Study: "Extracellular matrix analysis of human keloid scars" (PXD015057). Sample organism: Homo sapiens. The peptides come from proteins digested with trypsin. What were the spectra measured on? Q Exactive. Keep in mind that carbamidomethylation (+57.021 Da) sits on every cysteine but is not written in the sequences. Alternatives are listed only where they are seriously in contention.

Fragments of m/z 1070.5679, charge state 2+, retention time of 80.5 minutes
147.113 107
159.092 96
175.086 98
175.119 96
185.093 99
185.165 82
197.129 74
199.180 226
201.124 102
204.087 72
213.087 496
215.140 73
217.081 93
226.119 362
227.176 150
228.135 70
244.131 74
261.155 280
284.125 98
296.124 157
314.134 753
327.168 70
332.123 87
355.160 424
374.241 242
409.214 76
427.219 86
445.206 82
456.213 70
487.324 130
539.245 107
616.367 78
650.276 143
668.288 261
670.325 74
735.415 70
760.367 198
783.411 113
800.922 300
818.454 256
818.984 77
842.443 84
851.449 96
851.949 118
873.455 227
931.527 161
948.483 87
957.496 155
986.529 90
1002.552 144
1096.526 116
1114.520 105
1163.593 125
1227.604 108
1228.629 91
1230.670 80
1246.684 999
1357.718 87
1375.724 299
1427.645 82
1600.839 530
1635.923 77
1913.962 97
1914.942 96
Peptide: ILPDTPQEPFALW[+15.9949]EILNK
Est. probability: 0.75
Lower-ranked matches: something unlisted [0.25]
Measured neutral mass: 2139.121 Da
What each peak is: y1 = 147.113, immonium W = 159.092, int(PD-CO) = 185.093, a2 = 199.180, int(PD) = 213.087, int(DT) = 217.081, int(PQ) = 226.119, b2 = 227.176, int(LN) = 228.135, y2-NH3 = 244.131, y2 = 261.155, int(PDT-H2O) = 296.124, int(PDT) = 314.134, int(TPQ) = 327.168, int(W[+15.9949]E) = 332.123, int(PQE) = 355.160, y3 = 374.241, int(LPDT) = 427.219, int(LW[+15.9949]E) = 445.206, int(TPQE) = 456.213, y4 = 487.324, int(PDTPQ) = 539.245, y5 = 616.367, int(PDTPQE) = 668.288, int(PQEPFA) = 670.325, int(PFALW[+15.9949]E) = 760.367, y13 2+ = 800.922, y14-H2O 2+ = 842.443, y14 2+ = 851.449, y14 2+ 13C = 851.949, y7 = 931.527, y16-H2O 2+ = 948.483, y16 2+ = 957.496, y10 = 1246.684, y11-H2O = 1357.718, y11 = 1375.724, y13 = 1600.839, y16 = 1913.962